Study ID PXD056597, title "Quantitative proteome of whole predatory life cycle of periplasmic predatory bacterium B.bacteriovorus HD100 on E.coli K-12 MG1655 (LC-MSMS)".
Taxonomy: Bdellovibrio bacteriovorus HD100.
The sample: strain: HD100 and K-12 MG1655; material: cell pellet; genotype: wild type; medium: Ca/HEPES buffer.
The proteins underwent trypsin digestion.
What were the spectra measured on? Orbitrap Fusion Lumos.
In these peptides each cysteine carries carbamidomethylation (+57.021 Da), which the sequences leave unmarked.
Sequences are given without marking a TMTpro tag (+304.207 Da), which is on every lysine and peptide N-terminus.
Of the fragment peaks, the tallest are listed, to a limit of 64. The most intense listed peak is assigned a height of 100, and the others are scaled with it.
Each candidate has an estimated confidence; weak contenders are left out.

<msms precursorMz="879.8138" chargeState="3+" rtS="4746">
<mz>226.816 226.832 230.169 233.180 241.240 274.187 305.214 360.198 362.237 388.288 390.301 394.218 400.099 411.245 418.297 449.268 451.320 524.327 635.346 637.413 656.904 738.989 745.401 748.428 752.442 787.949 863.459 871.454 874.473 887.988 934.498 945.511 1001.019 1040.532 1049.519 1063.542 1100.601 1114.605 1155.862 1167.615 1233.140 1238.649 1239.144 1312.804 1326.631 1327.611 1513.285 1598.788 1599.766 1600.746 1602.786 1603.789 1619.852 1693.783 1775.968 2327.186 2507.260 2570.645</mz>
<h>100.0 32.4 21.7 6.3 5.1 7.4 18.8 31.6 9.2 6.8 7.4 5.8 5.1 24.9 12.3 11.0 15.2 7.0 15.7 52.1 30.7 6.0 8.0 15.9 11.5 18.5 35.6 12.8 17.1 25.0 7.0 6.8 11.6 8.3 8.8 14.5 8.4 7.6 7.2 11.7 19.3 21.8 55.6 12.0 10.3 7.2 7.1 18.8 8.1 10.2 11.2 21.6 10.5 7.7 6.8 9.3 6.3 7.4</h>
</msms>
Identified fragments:
- 274.187: y2 +VR
- 411.245: y3 +H
- 524.327: y4 +I
- 637.413: y5 +L
- 752.442: y6 +D
- 1312.804: y8 +QK
- 656.904: y8²⁺
- 787.949: y10²⁺ +FD
- 887.988: y12²⁺ +AE
- 945.511: y13²⁺ +D
- 362.237: b1 +G
- 449.268: b2 +S
- 635.346: b3 +W
- 748.428: b4 +L
- 863.459: b5 +D
- 934.498: b6 +A
- 1063.542: b7 +E
- 1001.019: b12²⁺
- 394.218: y3-NH3
- 305.214: intact tag
Best candidate: GSWLDAEFDQKDLIHVR
Reliability: firm
PTMs: only the fixed ones; Formula: C107[13C]14H187N27[15N]4O34; Monoisotopic mass: 2636.4208 Da; Share of listed intensity explained: 37%; Cleavages seen: 13 of 16; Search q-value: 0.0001; Species: Bdellovibrio bacteriovorus; Neutral mass: 2636.420 Da; Stretches of unproven order: F8-D9, Q10-K11, V16-R17